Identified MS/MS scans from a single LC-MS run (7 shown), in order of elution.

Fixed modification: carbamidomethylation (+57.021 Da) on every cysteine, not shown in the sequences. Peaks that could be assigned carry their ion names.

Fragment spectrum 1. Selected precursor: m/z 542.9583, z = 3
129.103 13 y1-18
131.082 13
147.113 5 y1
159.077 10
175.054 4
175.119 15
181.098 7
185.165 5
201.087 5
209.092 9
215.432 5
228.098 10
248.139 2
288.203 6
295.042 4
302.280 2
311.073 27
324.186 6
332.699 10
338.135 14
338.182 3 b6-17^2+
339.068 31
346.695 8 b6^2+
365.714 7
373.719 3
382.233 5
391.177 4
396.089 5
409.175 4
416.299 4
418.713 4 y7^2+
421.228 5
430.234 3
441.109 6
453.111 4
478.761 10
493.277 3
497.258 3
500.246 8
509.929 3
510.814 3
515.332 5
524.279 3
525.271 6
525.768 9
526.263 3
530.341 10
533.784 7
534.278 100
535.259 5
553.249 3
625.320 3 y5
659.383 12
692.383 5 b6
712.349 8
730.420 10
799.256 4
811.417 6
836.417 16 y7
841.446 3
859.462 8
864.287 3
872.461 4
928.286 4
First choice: VKHNNVVPNGHFHK 0.90
Modifications: none
Mass error: -0.5 ppm
Taxon: Ectocarpus siliculosus
Observed mass: 1625.853 Da
Likely also present: QPEAENKIR, charge 2, m/z 542.79; its peaks: y1 175.12, y2 288.20, y3 416.30, y4 530.34, y5 659.38, y6 730.42, y7 859.46

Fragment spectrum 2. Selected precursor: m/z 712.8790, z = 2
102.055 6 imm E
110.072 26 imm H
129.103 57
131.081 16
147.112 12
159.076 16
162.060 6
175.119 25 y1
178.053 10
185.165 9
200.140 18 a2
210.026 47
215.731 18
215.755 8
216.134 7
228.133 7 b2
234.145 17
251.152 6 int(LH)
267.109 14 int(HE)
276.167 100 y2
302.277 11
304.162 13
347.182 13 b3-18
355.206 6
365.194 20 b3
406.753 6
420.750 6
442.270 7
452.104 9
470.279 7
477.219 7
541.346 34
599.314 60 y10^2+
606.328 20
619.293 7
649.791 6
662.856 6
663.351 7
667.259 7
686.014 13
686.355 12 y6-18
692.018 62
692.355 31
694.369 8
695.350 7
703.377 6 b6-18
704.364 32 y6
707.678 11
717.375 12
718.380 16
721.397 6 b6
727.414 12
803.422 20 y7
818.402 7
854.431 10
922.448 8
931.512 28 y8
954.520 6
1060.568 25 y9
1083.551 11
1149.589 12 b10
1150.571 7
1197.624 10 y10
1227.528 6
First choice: NLHEKVEAIDTR 0.99
Modifications: none
Mass error: +1.1 ppm
Taxon: Ectocarpus siliculosus
Observed mass: 1423.743 Da

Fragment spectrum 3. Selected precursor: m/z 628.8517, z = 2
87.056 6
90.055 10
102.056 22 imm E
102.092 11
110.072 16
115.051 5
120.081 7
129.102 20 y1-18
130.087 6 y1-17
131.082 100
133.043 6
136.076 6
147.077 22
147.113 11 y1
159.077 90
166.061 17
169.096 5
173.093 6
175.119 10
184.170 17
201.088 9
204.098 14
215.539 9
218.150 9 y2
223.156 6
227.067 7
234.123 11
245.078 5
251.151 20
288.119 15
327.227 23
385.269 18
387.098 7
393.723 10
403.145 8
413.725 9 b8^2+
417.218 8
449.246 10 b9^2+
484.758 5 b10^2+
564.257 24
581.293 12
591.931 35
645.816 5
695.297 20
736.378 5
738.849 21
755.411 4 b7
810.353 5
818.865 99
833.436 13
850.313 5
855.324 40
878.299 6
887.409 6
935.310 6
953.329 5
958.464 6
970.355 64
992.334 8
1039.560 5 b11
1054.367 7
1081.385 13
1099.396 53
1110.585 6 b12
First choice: RVAEAVEAAAAAK 0.90
Modifications: none
Mass error: +0.3 ppm
Taxon: Ectocarpus siliculosus
Observed mass: 1255.689 Da

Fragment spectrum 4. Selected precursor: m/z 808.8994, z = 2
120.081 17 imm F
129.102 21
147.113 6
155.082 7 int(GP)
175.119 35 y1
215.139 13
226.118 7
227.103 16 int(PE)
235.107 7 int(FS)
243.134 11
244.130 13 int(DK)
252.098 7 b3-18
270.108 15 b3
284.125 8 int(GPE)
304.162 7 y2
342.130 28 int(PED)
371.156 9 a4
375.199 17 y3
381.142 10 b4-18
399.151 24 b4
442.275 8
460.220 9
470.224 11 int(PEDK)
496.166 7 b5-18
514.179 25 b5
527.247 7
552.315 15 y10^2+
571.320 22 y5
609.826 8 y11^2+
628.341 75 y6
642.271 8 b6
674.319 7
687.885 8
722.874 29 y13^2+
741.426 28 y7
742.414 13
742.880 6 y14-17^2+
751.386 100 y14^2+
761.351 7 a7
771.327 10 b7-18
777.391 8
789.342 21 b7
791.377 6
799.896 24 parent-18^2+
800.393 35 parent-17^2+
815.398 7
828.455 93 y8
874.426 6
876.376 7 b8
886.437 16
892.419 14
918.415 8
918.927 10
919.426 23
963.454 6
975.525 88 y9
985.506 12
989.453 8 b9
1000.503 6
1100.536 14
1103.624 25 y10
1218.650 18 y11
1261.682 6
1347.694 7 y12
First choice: DGPEDKFSLGPVAER 0.99
Modifications: none
Mass error: +0.0 ppm
Taxon: Ectocarpus siliculosus
Observed mass: 1615.784 Da
Likely also present: VNSGRDSVAVDFDTADSTM[+15.9949]GPLR, charge 3, m/z 809.38; its peaks: y4 442.28, y7 777.39, b8 815.40, b9 886.44, y8 892.42, y9 963.45, b10 985.51, b11 1100.54

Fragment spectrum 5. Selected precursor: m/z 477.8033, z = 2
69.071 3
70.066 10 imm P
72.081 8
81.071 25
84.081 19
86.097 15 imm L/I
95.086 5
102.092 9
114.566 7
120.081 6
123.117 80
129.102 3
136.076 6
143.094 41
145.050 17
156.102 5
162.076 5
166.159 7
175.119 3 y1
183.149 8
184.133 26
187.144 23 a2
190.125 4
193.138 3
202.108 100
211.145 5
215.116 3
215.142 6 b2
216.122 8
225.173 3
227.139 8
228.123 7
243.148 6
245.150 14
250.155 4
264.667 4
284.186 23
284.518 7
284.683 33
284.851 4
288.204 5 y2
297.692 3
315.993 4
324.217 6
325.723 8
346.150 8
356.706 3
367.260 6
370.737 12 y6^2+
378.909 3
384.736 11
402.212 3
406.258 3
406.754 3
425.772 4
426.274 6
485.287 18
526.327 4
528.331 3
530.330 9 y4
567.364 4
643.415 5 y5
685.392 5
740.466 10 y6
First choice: TIPLLEIR 0.90
Modifications: none
Mass error: +1.1 ppm
Taxon: Ectocarpus siliculosus
Observed mass: 953.592 Da

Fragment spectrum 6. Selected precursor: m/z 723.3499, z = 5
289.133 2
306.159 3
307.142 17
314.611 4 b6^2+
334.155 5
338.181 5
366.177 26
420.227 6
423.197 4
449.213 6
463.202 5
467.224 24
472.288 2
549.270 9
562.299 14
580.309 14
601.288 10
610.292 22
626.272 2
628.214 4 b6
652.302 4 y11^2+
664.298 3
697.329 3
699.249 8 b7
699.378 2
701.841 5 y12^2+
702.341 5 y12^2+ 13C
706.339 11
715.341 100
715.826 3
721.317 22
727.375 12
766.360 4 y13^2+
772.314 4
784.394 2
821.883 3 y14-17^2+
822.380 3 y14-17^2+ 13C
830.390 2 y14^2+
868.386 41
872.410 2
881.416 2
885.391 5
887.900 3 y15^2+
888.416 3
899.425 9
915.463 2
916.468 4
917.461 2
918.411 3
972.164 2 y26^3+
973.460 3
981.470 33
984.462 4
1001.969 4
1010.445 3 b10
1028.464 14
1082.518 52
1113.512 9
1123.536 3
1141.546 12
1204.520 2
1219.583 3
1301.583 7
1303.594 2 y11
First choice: HGGM[+15.9949]NDAPLTNKIFVGGLDQEVNDADFRGYFAK 0.90
Modifications: oxidation on M4
Mass error: +0.8 ppm
Taxon: Ectocarpus siliculosus
Observed mass: 3611.713 Da

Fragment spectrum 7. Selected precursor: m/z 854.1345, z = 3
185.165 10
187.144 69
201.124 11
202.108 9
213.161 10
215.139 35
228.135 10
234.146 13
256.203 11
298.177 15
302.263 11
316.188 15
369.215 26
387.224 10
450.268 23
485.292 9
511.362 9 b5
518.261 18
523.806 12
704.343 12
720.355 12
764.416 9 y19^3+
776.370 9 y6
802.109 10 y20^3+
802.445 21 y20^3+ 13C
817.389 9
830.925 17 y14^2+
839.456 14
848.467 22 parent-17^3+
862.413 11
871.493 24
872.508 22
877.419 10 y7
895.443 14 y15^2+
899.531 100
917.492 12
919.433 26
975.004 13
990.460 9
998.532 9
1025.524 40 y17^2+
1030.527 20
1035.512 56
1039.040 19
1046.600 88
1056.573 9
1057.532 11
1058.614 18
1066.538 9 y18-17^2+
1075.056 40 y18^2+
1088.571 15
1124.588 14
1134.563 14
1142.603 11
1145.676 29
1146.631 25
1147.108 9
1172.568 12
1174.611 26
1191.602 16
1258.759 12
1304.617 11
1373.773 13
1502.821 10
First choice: GVLK[+14.0157]VFLENVIRDSVTYTEHAR 0.90
Modifications: methylation on K4
Mass error: +0.3 ppm
Observed mass: 2559.382 Da
Likely also present: TLTAVQDAM[+15.9949]LEDLVFPTEIVGKR, charge 3, m/z 854.79; its peaks: b2 215.14, b3 316.19, b4 387.22, y8 899.53, y9 1046.60, y10 1145.68, y11 1258.76, y12 1373.77, y13 1502.82

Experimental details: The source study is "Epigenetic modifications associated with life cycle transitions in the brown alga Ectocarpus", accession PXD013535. Species sampled: Ectocarpus siliculosus. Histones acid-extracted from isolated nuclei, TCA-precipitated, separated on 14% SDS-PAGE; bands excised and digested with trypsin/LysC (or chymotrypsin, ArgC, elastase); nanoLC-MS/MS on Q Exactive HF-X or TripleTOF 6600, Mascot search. Conditions of this sample: strain: Ec32; material: histones from isolated nuclei; extract: acid-extracted histones, SDS-PAGE gel band, protease digest. Protein cleavage by trypsin. These are HCD spectra acquired on Q Exactive HF-X.